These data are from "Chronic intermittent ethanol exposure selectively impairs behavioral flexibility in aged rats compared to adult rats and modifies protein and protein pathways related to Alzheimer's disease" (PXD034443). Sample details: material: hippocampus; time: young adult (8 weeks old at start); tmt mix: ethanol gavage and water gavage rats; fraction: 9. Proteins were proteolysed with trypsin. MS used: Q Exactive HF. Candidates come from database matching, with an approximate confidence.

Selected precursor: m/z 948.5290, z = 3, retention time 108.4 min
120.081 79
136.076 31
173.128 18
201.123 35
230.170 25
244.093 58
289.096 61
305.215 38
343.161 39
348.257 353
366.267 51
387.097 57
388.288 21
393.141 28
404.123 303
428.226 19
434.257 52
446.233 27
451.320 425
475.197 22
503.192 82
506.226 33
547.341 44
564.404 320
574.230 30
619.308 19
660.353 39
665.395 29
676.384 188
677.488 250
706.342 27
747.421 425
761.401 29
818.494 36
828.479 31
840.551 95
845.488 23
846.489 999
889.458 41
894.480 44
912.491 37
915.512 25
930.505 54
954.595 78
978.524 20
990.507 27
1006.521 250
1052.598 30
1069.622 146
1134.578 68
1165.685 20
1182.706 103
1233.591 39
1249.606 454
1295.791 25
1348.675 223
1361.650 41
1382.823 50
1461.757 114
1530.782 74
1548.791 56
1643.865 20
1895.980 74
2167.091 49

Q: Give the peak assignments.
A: 451.320 y1 | 564.404 y2 | 677.488 y3 | 840.551 y4 | 954.595 y5 | 1069.622 y6 | 1182.706 y7 | 1295.791 y8 | 1382.823 y9 | 434.257 b1 | 547.341 b2 | 676.384 b3 | 747.421 b4 | 846.489 b5 | 1006.521 b6 | 1134.578 b7 | 1249.606 b8 | 1348.675 b9 | 1461.757 b10 | 1548.791 b11 | 2167.091 b16 | 1052.598 y6-NH3 | 1165.685 y7-NH3 | 828.479 b5-H2O | 1530.782 b11-H2O | 1643.865 b12-H2O | 818.494 a5 | 978.524 a6 | 173.128 LS-CO internal | 201.123 LS internal | 244.093 QD internal | 289.096 C(cam)Q internal | 343.161 QDV internal | 393.141 DNY internal | 404.123 C(cam)QD internal | 503.192 VC(cam)QD internal | 506.226 LDNY internal | 136.076 imm(Y) | 305.215 cleaved tag

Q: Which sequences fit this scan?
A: (tmtpro)-ELEAVC(cam)QDVLSLLDNYLIK(tmtpro) 0.99

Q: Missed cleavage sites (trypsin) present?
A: No missed sites.

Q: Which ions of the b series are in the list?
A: b1, b2, b3, b4, b5, b6, b7, b8, b9, b10, b11 and b16.